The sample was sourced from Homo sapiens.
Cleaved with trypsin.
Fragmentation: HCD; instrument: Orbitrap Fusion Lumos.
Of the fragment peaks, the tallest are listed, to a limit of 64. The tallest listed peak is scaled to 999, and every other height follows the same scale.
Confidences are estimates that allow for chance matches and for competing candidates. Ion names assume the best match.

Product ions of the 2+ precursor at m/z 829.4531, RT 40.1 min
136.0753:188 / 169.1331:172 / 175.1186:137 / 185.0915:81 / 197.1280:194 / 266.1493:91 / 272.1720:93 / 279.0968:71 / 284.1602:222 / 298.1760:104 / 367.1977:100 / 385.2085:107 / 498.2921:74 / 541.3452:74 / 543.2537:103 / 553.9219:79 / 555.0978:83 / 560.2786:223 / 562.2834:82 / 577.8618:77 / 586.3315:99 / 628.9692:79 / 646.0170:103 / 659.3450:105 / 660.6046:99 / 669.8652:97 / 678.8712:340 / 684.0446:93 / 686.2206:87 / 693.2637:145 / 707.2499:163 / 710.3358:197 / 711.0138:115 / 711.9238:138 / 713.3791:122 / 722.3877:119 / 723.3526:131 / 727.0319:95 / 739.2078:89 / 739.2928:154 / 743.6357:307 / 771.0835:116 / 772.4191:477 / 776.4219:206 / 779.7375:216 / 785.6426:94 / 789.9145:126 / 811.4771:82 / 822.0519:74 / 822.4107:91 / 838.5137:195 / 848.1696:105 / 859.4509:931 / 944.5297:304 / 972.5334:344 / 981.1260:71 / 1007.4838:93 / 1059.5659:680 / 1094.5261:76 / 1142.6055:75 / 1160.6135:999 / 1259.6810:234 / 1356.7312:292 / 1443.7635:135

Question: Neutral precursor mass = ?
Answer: 1656.892 Da, found by subtracting 1.00728 from the m/z and multiplying the difference by 2.

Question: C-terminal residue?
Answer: Lysine [K].

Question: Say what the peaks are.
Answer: internal-SP at 185.0915; b2-H2O at 197.1280; b3-H2O at 284.1602; internal-PVT at 298.1760; internal-TSPV at 385.2085; b5 at 498.2921; y5 at 562.2834; y13-H2O++ at 669.8652; y13++ at 678.8712; y14-H2O++ at 713.3791; y14++ at 722.3877; y7 at 772.4191; y8 at 859.4509; y9 at 972.5334; y10 at 1059.5659; y11-H2O at 1142.6055; y11 at 1160.6135; y12 at 1259.6810; y13 at 1356.7312; y14 at 1443.7635

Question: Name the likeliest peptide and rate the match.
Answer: LTSPVTSISPIQASEK [0.99]